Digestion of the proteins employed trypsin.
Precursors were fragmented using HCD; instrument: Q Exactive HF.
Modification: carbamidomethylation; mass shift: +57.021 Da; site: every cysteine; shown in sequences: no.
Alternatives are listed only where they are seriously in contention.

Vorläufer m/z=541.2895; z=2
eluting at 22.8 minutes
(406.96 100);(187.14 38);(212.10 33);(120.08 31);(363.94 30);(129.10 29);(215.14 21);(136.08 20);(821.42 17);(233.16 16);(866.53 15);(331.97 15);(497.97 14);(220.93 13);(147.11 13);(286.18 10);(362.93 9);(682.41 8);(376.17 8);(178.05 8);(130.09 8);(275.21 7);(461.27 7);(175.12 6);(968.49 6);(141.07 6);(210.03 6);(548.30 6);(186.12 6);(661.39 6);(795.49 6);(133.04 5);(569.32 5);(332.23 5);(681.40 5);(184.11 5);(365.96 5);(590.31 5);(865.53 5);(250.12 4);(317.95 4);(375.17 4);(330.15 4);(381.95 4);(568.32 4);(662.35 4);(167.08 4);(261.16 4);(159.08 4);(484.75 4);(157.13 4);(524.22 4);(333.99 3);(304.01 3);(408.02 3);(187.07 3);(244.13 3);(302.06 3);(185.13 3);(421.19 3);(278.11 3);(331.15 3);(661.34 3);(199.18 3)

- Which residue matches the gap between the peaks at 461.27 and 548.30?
  The gap comes to 87.03. The residue that fits is serine (S), residue mass 87.03.

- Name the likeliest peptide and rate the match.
  IFCLSADKK, firm

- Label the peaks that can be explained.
  120.08 imm. F | 129.10 y1-18 | 130.09 y1-17 | 133.04 imm. C(cam) | 147.11 y1 | 233.16 a2 | 261.16 b2 | 275.21 y2 | 421.19 b3 | 461.27 y4 | 484.75 y8^2 | 548.30 y5 | 661.39 y6 | 821.42 y7 | 968.49 y8

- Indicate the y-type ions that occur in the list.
  y1, y2, y4, y5, y6, y7 and y8.

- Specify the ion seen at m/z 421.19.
  For m/z 421.19, the assignment is b3: the first 3 residues (IFC), charge 1+.

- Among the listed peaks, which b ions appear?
  b2 and b3.